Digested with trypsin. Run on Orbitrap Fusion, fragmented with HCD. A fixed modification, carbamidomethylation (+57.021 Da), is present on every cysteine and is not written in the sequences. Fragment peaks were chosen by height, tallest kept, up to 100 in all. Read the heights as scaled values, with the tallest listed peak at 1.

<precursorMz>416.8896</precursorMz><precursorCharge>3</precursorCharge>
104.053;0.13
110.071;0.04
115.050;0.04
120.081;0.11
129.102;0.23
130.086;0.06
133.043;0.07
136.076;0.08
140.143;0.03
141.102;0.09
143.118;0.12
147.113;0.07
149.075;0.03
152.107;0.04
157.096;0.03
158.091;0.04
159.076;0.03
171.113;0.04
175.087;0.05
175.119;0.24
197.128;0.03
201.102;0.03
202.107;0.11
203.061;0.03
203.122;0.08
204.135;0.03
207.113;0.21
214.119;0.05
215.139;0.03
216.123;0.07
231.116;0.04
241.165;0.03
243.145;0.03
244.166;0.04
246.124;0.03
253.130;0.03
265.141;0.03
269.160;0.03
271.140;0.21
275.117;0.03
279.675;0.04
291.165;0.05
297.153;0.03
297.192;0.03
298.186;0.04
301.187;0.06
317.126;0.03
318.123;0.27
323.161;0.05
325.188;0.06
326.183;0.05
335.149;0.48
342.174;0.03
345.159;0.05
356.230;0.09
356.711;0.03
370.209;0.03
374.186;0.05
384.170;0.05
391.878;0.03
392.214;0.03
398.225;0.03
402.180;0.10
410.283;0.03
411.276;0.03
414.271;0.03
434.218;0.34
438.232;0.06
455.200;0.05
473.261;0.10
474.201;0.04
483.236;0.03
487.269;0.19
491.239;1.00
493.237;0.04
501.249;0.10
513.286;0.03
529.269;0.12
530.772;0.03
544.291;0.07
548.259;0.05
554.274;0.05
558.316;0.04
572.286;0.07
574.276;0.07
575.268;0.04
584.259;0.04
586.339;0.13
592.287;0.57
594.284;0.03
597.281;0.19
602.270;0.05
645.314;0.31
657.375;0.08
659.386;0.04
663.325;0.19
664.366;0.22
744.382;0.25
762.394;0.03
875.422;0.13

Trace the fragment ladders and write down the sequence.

The 3+ precursor at m/z 416.8896 corresponds to a neutral mass of 1247.647 Da.

y series, read from the C-terminus, starting from water plus a proton (19.018):
y1 175.119: +156.101 = R
y2 335.149: +160.030 = C(+57.02)
y3 434.218: +99.069 = V
y4 491.239: +57.021 = G
y5 592.287: +101.048 = T
y6 663.325: +71.038 = A
y7 762.394: +99.069 = V
Spacing between the final y ion and MH+: 486.26 = a stretch of undetermined residues

The b-ion series, read from the N-terminus, with a start of 1.007 (one proton):
b? 356.230: +355.223 = a stretch of undetermined residues
b? 487.269: +131.039 = M
b? 586.339: +99.070 = V
b? 657.375: +71.036 = A

Putting the steps together: {355.223}MVATGVCR. This is not a full sequence.

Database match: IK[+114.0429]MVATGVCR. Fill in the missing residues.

Gap 355.223 -> IK[+114.0429] (355.222)
Whole peptide: calculated 1247.648 Da, measured 1247.647.

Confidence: secure, 99%
Annotation: 491.239 -> y4, 592.287 -> y5, 335.149 -> y2, 434.218 -> y3, 645.314 -> y6-H2O, 318.123 -> y2-NH3, 744.382 -> y7-H2O, 175.119 -> y1, 129.102 -> internal-GV-CO, 663.325 -> y6, 487.269 -> b3, 875.422 -> y8-H2O, 104.053 -> imm(M), 586.339 -> b4, 143.118 -> internal-VA-CO, 356.230 -> b2, 203.122 -> internal-MV-CO, 657.375 -> b5, 574.276 -> y5-H2O, 133.043 -> imm(C(cam)), 544.291 -> internal-K[+114.0429]MVA, 374.186 -> internal-K[+114.0429]M, 323.161 -> y6-H2O(2+), 158.091 -> y1-NH3, 231.116 -> internal-MV, 171.113 -> internal-VA, 246.124 -> y4(2+), 159.076 -> internal-TG, 762.394 -> y7, 157.096 -> internal-GV, 317.126 -> internal-GVC